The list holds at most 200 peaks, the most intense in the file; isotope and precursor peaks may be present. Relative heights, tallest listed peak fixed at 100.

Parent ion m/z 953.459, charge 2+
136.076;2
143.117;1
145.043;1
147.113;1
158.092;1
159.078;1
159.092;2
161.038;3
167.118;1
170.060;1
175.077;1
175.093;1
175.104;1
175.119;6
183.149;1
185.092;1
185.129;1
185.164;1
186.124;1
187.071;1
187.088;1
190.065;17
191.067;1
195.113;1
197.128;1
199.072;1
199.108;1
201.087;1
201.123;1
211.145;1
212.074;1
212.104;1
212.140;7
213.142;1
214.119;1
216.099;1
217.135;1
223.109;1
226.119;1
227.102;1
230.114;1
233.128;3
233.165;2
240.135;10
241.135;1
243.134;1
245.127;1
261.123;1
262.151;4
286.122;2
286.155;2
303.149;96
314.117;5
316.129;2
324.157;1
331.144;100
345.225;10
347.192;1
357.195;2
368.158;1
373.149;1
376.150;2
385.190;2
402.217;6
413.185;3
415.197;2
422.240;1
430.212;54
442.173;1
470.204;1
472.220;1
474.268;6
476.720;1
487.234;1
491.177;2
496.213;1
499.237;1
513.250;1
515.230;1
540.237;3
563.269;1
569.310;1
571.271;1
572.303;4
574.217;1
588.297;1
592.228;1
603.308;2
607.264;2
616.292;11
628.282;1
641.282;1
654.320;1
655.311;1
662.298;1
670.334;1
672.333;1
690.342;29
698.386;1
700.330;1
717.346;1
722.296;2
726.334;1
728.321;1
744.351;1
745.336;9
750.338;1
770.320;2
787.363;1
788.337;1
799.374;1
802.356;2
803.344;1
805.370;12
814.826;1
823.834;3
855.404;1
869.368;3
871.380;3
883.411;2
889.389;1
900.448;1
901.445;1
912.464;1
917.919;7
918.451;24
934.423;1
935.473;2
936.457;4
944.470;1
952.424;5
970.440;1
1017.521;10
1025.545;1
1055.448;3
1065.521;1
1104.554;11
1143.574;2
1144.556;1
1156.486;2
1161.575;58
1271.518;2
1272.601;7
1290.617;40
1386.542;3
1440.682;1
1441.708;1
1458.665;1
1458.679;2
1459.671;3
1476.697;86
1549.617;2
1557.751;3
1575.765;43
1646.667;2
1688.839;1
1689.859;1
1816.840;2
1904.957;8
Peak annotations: y1-NH3 = 158.092, int(EG-CO) = 159.078, immonium W = 159.092, y1 = 175.119, int(EG) = 187.071, a1 = 190.065, a1 isotope = 191.067, int(VW) = 286.155, a2 = 303.149, int(WE) = 316.129, b2 = 331.144, y3 = 345.225, int(WEG) = 373.149, a3 = 402.217, int(VWE) = 415.197, b3 = 430.212, int(VWEG) = 472.220, y4 = 474.268, a4 = 588.297, y5 = 603.308, b4 = 616.292, y6-H2O = 672.333, y6 = 690.342, b5 = 745.336, y7-H2O = 787.363, y7-NH3 = 788.337, b6 = 802.356, y7 = 805.370, b7-H2O = 871.380, b7 = 889.389, y8-H2O = 900.448, y8 = 918.451, b8-H2O = 970.440, y9 = 1017.521, y10 = 1104.554, y11-H2O = 1143.574, y11-NH3 = 1144.556, y11 = 1161.575, y12-H2O = 1272.601, y12 = 1290.617, y13-H2O = 1458.679, y13-NH3 = 1459.671, y13 = 1476.697, y14-H2O = 1557.751, y14 = 1575.765, y15 = 1688.839
Top hit: [Carbamidomethyl]-C[Carbamidomethyl]LVWEGSVLDSEEGIR, probability 0.70 / none of these, probability 0.30
Neutral mass: 1904.903 Da

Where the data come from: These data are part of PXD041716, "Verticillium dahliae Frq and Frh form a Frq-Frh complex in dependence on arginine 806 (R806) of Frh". The sample derives from Verticillium dahliae JR2. Recorded for this sample: strain: JR2; material: mycelium; medium: simulated xylem medium; time: 2 days; extract: GFP pull-down eluate. Digestion of the proteins employed trypsin. Instrument used: Q Exactive HF. Fragments with a clear isotope pattern were recalculated as singly charged ions.